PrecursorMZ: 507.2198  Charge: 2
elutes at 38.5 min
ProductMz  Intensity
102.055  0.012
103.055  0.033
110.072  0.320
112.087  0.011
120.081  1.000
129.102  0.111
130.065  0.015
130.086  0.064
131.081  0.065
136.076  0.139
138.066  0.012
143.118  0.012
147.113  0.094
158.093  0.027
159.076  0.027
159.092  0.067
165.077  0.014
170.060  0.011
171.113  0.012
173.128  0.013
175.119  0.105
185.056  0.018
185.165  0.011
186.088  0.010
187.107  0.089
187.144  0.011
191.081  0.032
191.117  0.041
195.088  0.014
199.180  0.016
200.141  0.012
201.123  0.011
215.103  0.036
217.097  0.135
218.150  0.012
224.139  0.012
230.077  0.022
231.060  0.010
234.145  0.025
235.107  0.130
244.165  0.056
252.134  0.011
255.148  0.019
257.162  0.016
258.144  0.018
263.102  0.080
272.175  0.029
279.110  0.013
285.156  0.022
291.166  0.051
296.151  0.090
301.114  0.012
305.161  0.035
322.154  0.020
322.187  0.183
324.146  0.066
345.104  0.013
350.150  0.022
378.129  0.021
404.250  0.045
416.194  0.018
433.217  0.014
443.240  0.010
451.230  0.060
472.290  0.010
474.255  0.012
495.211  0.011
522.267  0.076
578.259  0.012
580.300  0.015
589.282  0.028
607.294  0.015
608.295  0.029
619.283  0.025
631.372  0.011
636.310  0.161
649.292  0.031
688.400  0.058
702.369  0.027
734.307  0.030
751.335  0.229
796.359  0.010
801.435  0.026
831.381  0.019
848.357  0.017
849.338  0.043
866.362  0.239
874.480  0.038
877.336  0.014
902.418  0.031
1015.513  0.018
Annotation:
y1 +R 175.119
y2 +F 322.187
y3 +E 451.230
y4 +A 522.267
y5 +N 636.310
y6 +D 751.335
y7 +D 866.362
b2 +FD 263.102
b3 +D 378.129
y1-NH3 158.093
y2-NH3 305.161
y3-H2O 433.217
y5-NH3 619.283
y6-NH3 734.307
y7-H2O 848.357
y7-NH3 849.338
a2 235.107
internal-NA 186.088
internal-DN 230.077
internal-DD 231.060
internal-DNA 301.114
internal-DDN 345.104
imm E 102.055
imm R-NH3 112.087
imm F 120.081
ID: FDDNAEFR (very high)
Elemental formula: C44H60N12O16; Calculated mass: 1012.4250 Da; Error: +0.0 ppm; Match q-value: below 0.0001; Source protein: Succinate--CoA ligase [ADP-forming] subunit beta, mitochondrial (ScsbetaA, Q95U38); Position in protein: 263-270

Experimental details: Sample organism: Drosophila melanogaster. Protease: trypsin. Data were collected with HCD fragmentation on Q Exactive.